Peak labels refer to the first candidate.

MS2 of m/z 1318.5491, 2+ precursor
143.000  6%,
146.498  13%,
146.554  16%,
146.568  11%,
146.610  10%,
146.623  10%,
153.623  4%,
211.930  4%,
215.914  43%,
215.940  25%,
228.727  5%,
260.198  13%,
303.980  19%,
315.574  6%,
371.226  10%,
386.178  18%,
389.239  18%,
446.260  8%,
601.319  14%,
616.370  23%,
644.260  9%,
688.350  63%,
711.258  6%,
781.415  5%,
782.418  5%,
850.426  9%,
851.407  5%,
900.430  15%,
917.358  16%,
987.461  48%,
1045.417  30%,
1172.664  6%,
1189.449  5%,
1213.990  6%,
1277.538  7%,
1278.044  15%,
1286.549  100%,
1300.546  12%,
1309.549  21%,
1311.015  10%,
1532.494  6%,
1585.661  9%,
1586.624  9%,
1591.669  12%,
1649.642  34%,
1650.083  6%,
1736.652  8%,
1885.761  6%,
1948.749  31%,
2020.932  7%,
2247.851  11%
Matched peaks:
y2	260.198
y3-H2O	371.226
b4	386.178
y3	389.239
y5	601.319
b6	644.260
y6	688.350
y8	900.430
b9	917.358
y9	987.461
b10	1045.417
precursor-CH4SO^2+	1286.549
b13	1300.546
precursor-H2O^2+	1309.549
y15	1591.669
b16	1649.642
b17	1736.652
b19	1948.749
b22	2247.851
Best match: RGGDEESGEQPSASM(ox)DSPDSPDELK
Probability correct: 90%
Modifications: oxidation on M15; Calculated monoisotopic mass: 2635.0828 Da; Precursor error: +0.3 ppm; Intensity explained: 60%; Bond coverage: 11 of 24; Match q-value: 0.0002; From protein: A-kinase anchoring protein 12 (AKAP12, A0A3Q1MSB2); Taxon: Bos taurus

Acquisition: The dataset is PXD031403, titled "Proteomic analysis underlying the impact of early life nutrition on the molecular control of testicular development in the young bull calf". Organism of origin: Bos taurus. Conditions of this sample: material: testes parenchyma. Enzymatic digestion was performed using trypsin. Recorded with HCD fragmentation (instrument: Q Exactive).